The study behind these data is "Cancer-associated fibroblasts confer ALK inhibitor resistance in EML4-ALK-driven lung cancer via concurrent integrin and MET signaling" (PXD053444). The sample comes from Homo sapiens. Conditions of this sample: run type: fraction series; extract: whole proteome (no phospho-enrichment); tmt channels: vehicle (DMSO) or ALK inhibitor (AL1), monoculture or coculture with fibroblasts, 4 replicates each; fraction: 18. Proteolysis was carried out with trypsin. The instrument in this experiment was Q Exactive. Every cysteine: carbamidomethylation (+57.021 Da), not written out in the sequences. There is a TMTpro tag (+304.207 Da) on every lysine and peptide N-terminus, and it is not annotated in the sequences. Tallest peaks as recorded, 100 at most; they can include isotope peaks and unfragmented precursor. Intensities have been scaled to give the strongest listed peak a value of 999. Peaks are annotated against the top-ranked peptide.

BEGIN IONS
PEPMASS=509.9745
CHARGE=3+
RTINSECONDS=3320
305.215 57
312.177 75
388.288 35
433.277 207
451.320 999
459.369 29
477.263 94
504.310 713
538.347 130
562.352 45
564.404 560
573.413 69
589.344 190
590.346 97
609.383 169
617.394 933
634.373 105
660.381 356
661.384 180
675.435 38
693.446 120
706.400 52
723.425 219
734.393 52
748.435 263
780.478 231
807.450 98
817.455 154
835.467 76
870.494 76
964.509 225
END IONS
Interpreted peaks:
305.215 → cleaved tag
433.277 → b1
451.320 → y1
504.310 → b2
564.404 → y2
617.394 → b3
675.435 → y3-H2O
693.446 → y3
748.435 → b4
780.478 → y4
817.455 → b5-H2O
835.467 → b5
964.509 → b6
Putative IDs: {"QALMSELK": "secure, 99%"}
PTMs: only the fixed ones
Elemental formula: C55[13C]14H120N12[15N]4O19S
Calculated mass: 1526.8987 Da
Explained intensity: 69%
Stretches of unproven order: none